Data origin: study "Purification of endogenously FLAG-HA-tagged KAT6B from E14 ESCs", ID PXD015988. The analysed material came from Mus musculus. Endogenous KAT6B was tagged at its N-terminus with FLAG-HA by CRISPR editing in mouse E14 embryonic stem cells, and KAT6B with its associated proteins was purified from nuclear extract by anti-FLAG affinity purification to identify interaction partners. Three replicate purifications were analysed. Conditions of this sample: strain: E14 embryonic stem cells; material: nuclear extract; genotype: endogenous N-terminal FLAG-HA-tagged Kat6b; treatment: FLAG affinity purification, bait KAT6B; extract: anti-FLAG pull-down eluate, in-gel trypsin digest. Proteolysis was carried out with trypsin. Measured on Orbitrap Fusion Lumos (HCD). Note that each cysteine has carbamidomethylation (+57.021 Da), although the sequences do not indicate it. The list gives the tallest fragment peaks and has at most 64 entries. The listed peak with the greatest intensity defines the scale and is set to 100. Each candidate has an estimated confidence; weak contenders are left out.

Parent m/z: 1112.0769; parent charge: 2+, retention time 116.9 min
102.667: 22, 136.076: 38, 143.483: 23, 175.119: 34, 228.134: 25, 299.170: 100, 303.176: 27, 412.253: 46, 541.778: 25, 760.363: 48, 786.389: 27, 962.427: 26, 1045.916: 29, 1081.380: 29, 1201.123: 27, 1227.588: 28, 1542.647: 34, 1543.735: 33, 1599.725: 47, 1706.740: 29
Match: NLALLVGWEQQGGEGPSALGAR
Confidence: fairly confident
PTMs: none
Chemical formula: C97H155N29O31
Error: -2.3 ppm
Intensity explained: 44%
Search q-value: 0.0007
Protein: Integrator complex subunit 5 (Ints5, Q8CHT3)
Residues: 576-597
Neutral mass: 2222.139 Da
Peak annotations:
102.667: 22 [?], 136.076: 38 [?], 143.483: 23 [?], 175.119: 34 [y1], 228.134: 25 [b2], 299.170: 100 [b3], 303.176: 27 [y3], 412.253: 46 [b4], 541.778: 25 [?], 760.363: 48 [?], 786.389: 27 [?], 962.427: 26 [?], 1045.916: 29 [?], 1081.380: 29 [?], 1201.123: 27 [?], 1227.588: 28 [y13], 1542.647: 34 [?], 1543.735: 33 [?], 1599.725: 47 [y16], 1706.740: 29 [?]